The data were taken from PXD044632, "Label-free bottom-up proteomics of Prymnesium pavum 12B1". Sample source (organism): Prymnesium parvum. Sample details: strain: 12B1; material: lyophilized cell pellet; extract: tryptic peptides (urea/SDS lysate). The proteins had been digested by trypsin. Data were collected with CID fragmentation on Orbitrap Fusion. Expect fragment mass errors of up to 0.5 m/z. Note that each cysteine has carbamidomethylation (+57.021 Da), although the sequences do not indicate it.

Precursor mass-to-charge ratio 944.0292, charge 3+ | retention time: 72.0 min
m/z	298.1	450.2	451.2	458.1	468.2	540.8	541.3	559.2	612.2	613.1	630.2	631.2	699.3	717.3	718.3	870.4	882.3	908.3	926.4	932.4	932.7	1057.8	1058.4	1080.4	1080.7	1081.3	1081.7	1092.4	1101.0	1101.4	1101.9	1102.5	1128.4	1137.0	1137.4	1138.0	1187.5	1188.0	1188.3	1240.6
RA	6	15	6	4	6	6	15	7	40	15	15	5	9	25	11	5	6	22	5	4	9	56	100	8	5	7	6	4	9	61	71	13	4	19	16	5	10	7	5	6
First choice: [Gln->pyro-Glu]-QGECTASPDYMHTECPTSCGLCSAK (confidence 0.90)
PTMs: cyclisation to pyroglutamate on the N-terminus; Formula: C112H172N32O44S5; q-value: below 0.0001; Protein match: ShKT domain-containing protein (AB1Y20_010548, A0AB34IRD8); Residues: 76-100; Measured neutral mass: 2829.066 Da; Residues the ladder does not order: Q1-E3, P8-Y10, M11-E14, P16-T17, S18-K25
Fragment assignments:
298.1  b3
458.1  b4
540.8  y10++
559.2  b5
612.2  b6-H2O or b11++
630.2  b6
631.2  b6 M+1
699.3  b7-H2O or y18-H2O+++
717.3  b7
718.3  b7 M+1
882.3  y8
1057.8  y18++
1080.4  y10
1092.4  b10
1101.4  y19++
1240.6  y11